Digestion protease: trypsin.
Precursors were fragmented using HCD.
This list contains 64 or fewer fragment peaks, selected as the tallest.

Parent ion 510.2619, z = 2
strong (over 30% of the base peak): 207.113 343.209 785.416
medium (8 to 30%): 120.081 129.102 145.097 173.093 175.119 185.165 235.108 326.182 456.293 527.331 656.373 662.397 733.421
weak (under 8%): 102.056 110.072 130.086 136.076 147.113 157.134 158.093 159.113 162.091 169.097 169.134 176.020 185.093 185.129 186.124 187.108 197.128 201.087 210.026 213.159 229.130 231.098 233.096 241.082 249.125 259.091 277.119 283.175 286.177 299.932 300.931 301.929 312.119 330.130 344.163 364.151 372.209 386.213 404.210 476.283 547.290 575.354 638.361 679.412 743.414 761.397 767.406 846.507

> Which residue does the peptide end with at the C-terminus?
Arginine [R].

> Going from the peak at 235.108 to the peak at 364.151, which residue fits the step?
The peaks are 129.043 apart, matching glutamate (E) with residue mass 129.043.

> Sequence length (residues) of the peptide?
Residue count: 9.

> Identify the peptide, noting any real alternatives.
SFEEAIPAR
How sure: 99%

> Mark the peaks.
a2+: 207.113
y3+: 343.209
y7+: 785.416
y6+: 656.373
y5+: 527.331
Imm-F: 120.081
y3-NH3+: 326.182
y1+: 175.119
b2+: 235.108
y4+: 456.293
int. EA-CO: 173.093
y7-H2O+: 767.406
int. EEA: 330.130
int. EEA-H2O: 312.119
Imm-E: 102.056
int. FE: 277.119
int. EE: 259.091
int. PA: 169.097
int. AI-CO: 157.134
int. EE-H2O: 241.082
b3+: 364.151
int. FE-CO: 249.125
y6-H2O+: 638.361
y2-NH3+: 229.130
int. EA: 201.087
int. AI: 185.129
int. EE-CO: 231.098
y1-NH3+: 158.093

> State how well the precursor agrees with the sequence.
Compared with the calculated m/z (510.2615), the error amounts to +0.9 ppm.